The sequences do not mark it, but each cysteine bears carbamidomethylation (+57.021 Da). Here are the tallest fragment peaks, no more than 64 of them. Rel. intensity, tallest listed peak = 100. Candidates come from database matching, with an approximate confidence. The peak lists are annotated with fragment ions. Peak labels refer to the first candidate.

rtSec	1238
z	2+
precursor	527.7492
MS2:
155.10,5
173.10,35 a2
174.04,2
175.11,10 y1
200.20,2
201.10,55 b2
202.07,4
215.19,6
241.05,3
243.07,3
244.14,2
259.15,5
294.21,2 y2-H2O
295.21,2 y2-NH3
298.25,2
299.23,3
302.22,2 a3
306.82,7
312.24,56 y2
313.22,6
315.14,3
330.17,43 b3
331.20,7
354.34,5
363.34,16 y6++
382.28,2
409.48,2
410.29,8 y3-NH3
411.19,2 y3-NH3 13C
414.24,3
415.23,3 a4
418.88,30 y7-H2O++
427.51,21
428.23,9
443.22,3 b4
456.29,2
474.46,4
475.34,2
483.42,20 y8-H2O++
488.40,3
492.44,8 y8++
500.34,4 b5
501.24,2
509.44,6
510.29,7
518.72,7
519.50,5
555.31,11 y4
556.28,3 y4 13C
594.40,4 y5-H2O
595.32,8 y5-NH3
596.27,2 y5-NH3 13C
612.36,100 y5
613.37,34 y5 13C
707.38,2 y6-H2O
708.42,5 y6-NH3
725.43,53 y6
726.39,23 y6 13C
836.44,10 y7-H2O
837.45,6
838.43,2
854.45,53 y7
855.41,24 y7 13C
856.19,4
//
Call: AEELGQDHR
ID confidence: 0.99
Error: -0.1 ppm; Share of listed intensity explained: 80%; Cleavages seen: 7 of 8; Order not shown by the fragments: Q6-D7

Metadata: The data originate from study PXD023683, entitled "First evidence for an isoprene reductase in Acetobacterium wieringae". Conditions of this sample: organism: enrichment culture (Acetobacterium wieringae and Comamonas sp.); material: cells; medium: H2/bicarbonate minimal medium; treatment: isoprene; time: 10 days. Proteins were digested with trypsin. Fragmentation was carried out by HCD, with Orbitrap Fusion Lumos as the instrument. Low-resolution MS/MS; allow 0.5 m/z on fragment masses.